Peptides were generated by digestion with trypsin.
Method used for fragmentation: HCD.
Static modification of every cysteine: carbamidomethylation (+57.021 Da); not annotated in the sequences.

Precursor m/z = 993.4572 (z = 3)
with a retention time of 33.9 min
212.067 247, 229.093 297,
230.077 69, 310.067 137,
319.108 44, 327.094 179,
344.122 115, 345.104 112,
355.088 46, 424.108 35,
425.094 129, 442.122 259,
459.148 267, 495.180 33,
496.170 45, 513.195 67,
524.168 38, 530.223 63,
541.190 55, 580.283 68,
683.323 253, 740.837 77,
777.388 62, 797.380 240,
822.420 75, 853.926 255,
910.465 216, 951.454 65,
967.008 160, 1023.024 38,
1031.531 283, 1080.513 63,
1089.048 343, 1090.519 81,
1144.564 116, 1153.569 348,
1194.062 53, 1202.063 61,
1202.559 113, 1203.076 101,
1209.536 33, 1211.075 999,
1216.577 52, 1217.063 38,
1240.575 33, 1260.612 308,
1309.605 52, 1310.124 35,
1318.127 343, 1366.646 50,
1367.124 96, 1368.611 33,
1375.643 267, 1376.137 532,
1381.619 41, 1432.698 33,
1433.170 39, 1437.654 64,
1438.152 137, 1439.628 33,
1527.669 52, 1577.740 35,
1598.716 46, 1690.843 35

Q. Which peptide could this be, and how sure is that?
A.
1. NNDDVDEDELLIIDREEELEQNYR: secure, 99%

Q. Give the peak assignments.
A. b2-NH3 = 212.07, b2 = 229.09, internal-ND = 230.08, b3-NH3 = 327.09, b3 = 344.12, internal-NDD = 345.10, b4-NH3 = 442.12, b4 = 459.15, internal-DREE = 530.22, b5-NH3 = 541.19, y4 = 580.28, y10²⁺ = 683.32, y11²⁺ = 740.84, y12²⁺ = 797.38, y6 = 822.42, y13²⁺ = 853.93, y14²⁺ = 910.47, y7 = 951.45, y15²⁺ = 967.01, y16-NH3²⁺ = 1023.02, y16²⁺ = 1031.53, y8 = 1080.51, y17²⁺ = 1089.05, y18-H2O²⁺ = 1144.56, y18²⁺ = 1153.57, y19-H2O²⁺ = 1202.06, y19-NH3²⁺ = 1202.56, y9 = 1209.54, y19²⁺ = 1211.08, y20²⁺ = 1260.61, y21-NH3²⁺ = 1309.61, y21²⁺ = 1318.13, y22-H2O²⁺ = 1366.65, y22-NH3²⁺ = 1367.12, y22²⁺ = 1375.64, y22²⁺ M+1 = 1376.14

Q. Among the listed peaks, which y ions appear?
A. y4, y6, y7, y8, y9, y10, y11, y12, y13, y14, y15, y16, y17, y18, y19, y20, y21 and y22.

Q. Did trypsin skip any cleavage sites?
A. 1 in total, after R15.